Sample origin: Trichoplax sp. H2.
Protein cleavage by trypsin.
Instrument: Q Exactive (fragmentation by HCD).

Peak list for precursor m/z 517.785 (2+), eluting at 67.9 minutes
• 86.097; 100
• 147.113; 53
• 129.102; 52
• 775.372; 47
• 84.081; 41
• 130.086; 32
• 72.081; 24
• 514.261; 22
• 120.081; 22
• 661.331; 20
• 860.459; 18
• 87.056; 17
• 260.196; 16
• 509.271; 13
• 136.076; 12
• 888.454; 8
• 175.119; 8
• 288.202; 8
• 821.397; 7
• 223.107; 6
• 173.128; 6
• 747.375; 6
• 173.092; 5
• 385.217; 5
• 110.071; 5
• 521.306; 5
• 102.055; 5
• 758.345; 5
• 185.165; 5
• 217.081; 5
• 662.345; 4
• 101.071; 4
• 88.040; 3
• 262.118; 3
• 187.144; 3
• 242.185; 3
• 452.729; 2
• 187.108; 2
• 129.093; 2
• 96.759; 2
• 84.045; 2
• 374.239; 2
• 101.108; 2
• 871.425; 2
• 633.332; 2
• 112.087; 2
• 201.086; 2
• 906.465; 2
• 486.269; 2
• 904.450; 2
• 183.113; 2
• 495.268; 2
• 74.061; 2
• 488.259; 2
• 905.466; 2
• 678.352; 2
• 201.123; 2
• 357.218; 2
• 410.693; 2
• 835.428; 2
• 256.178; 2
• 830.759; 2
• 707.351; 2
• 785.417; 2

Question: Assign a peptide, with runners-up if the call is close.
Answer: RVEEFNLK
How sure: 99%

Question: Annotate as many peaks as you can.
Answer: 147.113 [y1 +K]; 260.196 [y2 +L]; 374.239 [y3 +N]; 521.306 [y4 +F]; 256.178 [b2 +RV]; 385.217 [b3 +E]; 514.261 [b4 +E]; 661.331 [b5 +F]; 775.372 [b6 +N]; 888.454 [b7 +L]; 129.102 [y1-H2O]; 130.086 [y1-NH3]; 242.185 [y2-H2O]; 860.459 [y7-H2O]; 758.345 [b6-NH3]; 871.425 [b7-NH3]; 486.269 [a4]; 633.332 [a5]; 747.375 [a6]; 509.271 [precursor-NH3++]; 262.118 [internal-FN]; 72.081 [imm. V]; 84.045 [imm. E-H2O]; 84.081 [imm. K-NH3]; 86.097 [imm. L/I]; 87.056 [imm. N]; 101.108 [imm. K]; 102.055 [imm. E]; 112.087 [imm. R-NH3]; 120.081 [imm. F]

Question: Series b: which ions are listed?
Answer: b2, b3, b4, b5, b6 and b7.